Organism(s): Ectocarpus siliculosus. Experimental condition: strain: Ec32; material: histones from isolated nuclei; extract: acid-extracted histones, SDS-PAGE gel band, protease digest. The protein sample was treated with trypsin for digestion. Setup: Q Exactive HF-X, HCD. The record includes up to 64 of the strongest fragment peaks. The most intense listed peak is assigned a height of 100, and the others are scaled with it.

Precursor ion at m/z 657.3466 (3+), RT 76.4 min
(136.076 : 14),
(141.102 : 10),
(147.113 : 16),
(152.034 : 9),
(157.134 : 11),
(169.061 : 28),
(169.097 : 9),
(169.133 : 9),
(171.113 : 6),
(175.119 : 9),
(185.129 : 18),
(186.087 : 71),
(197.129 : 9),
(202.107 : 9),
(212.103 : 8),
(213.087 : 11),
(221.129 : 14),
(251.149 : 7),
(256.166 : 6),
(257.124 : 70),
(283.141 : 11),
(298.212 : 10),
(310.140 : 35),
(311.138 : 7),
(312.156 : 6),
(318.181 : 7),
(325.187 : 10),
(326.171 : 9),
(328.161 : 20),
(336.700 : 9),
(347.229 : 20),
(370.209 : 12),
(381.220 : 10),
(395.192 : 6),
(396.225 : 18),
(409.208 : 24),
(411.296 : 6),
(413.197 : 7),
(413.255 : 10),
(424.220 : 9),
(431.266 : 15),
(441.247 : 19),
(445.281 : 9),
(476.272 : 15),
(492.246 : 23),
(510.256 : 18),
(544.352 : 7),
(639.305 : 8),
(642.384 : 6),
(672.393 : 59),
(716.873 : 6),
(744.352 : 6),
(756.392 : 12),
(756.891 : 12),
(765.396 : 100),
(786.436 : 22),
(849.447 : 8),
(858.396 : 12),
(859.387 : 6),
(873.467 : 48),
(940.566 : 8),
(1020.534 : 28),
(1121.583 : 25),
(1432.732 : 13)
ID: GQALAPPDVTFSNPVESLK
Reliability: firm
Calculated monoisotopic mass: 1969.0157 Da | Mass error: +1.2 ppm | Matched intensity: 73% | Backbone bonds with an ion: 13 of 18 | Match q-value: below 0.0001 | Source protein: Geranylgeranyl diphosphate reductase, chloroplastic (GGR, D7FRX5) | Location: 454-472 | Taxon: Ectocarpus siliculosus
What each peak is:
(136.076 : 14) [none],
(141.102 : 10) [int(AP-CO)],
(147.113 : 16) [y(1)],
(152.034 : 9) [none],
(157.134 : 11) [int(AL-CO)],
(169.061 : 28) [b(2)-NH3],
(169.097 : 9) [int(AP)],
(169.133 : 9) [int(PV-CO)],
(171.113 : 6) [none],
(175.119 : 9) [none],
(185.129 : 18) [int(AL)],
(186.087 : 71) [b(2)],
(197.129 : 9) [int(PV)],
(202.107 : 9) [none],
(212.103 : 8) [int(NP)],
(213.087 : 11) [int(PD)],
(221.129 : 14) [none],
(251.149 : 7) [none],
(256.166 : 6) [int(ALA)],
(257.124 : 70) [b(3)],
(283.141 : 11) [none],
(298.212 : 10) [none],
(310.140 : 35) [int(PPD)],
(311.138 : 7) [none],
(312.156 : 6) [int(PDV)],
(318.181 : 7) [none],
(325.187 : 10) [none],
(326.171 : 9) [int(PVE)],
(328.161 : 20) [none],
(336.700 : 9) [y(6) 2+],
(347.229 : 20) [y(3)],
(370.209 : 12) [b(4)],
(381.220 : 10) [none],
(395.192 : 6) [none],
(396.225 : 18) [none],
(409.208 : 24) [int(PPDV)],
(411.296 : 6) [none],
(413.197 : 7) [none],
(413.255 : 10) [none],
(424.220 : 9) [b(5)-NH3],
(431.266 : 15) [none],
(441.247 : 19) [b(5)],
(445.281 : 9) [none],
(476.272 : 15) [y(4)],
(492.246 : 23) [none],
(510.256 : 18) [int(PPDVT)],
(544.352 : 7) [none],
(639.305 : 8) [none],
(642.384 : 6) [none],
(672.393 : 59) [y(6)],
(716.873 : 6) [y(13) 2+],
(744.352 : 6) [none],
(756.392 : 12) [y(14)-H2O 2+],
(756.891 : 12) [y(14)-H2O 2+ isotope],
(765.396 : 100) [y(14) 2+],
(786.436 : 22) [y(7)],
(849.447 : 8) [b(9)],
(858.396 : 12) [none],
(859.387 : 6) [none],
(873.467 : 48) [y(8)],
(940.566 : 8) [none],
(1020.534 : 28) [y(9)],
(1121.583 : 25) [y(10)],
(1432.732 : 13) [y(13)]